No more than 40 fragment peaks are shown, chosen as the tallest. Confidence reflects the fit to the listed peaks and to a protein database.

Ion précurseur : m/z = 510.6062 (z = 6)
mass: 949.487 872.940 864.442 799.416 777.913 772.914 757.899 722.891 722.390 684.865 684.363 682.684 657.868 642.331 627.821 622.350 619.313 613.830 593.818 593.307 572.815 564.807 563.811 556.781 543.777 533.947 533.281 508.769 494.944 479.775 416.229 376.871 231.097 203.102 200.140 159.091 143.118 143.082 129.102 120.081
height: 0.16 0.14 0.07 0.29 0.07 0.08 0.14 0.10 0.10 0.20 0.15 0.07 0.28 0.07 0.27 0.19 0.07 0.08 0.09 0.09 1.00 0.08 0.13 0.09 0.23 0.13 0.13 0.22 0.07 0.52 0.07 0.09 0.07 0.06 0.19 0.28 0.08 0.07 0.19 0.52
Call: [Carbamyl]-VIRSPSEHHPALFTEAVWTTRPAREK
Estimated confidence: very low
Fragment assignments: 479.78 (y8++); 572.82 (y9++); 622.35 (y10++); 657.87 (y11++); 722.39 (y12++); 772.91 (y13++); 143.08 (b1); 949.49 (b8); 543.78 (b9++); 627.82 (b11++); 684.36 (b12++); 757.90 (b13++); 872.94 (b15++); 129.10 (y1-H2O); 563.81 (y9-H2O++); 619.31 (b11-NH3++); 799.42 (b14-H2O++); 203.10 (internal-TT); 231.10 (internal-TE); 120.08 (immonium F); 159.09 (immonium W); 684.87 (b12++ M+1); 722.89 (y12++ M+1)

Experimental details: Sample species: Trichoplusia ni. Sample conditions: strain: High Five cells; material: purified recombinant human UBR4/KCMF1/CALM1 complex with copurified insect proteins; extract: HisTrap affinity and size-exclusion purification. The peptides result from digestion with trypsin. Instrument used: Orbitrap Exploris 480. Fragmentation used: HCD.